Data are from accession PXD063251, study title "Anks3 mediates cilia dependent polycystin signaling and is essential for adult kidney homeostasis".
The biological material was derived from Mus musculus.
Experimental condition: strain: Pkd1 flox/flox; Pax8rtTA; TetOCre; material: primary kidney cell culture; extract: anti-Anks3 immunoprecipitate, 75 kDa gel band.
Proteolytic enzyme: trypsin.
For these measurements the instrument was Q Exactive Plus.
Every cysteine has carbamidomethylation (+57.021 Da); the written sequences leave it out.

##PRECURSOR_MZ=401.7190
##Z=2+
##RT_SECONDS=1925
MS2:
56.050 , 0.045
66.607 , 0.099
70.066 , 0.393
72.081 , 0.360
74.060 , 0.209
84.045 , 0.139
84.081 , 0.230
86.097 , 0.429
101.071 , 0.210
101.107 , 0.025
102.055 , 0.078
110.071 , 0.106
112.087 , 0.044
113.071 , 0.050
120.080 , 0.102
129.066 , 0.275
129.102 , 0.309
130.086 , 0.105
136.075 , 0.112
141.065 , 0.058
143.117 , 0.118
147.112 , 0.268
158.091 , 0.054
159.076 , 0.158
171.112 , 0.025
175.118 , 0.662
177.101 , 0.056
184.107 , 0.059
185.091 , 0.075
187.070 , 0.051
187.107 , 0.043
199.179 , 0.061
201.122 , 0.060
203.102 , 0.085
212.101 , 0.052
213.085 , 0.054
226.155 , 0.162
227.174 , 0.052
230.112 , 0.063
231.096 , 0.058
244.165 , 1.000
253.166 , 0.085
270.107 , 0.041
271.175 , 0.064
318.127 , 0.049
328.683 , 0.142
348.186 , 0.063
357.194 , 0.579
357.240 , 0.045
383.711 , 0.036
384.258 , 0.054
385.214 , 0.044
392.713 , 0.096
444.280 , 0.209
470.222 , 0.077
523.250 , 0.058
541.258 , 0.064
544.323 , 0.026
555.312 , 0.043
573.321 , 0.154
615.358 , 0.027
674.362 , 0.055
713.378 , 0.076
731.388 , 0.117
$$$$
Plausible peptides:
1) AGTESLPK, high
Modifications: none | Monoisotopic mass: 801.4232 Da | Precursor error: +0.3 ppm | Explained intensity: 68% | Taxon: Mus musculus | Observed mass: 801.423 Da | Peptide ends: one end was not made by the enzyme | Order not fixed by the main ion series: S5-L6
Peak assignments:
mz,ion
70.066,imm(P)
74.060,imm(T)
84.045,imm(E-18)
84.081,imm(K-17)
86.097,imm(L/I)
101.071,a2
101.107,imm(K)
102.055,imm(E)
129.066,b2
129.102,y1-18
130.086,y1-17
141.065,GT-18 internal
147.112,y1
159.076,GT internal
201.122,SL internal
203.102,TE-28 internal
212.101,b3-18
213.085,TE-18 internal
226.155,y2-18
230.112,b3
231.096,TE internal
244.165,y2
318.127,TES internal
328.683,y6-18(2+)
357.194,y7-18(2+)
392.713,precursor-18(2+)
444.280,y4
541.258,b6-18
555.312,y5-18
573.321,y5
674.362,y6
713.378,y7-18
731.388,y7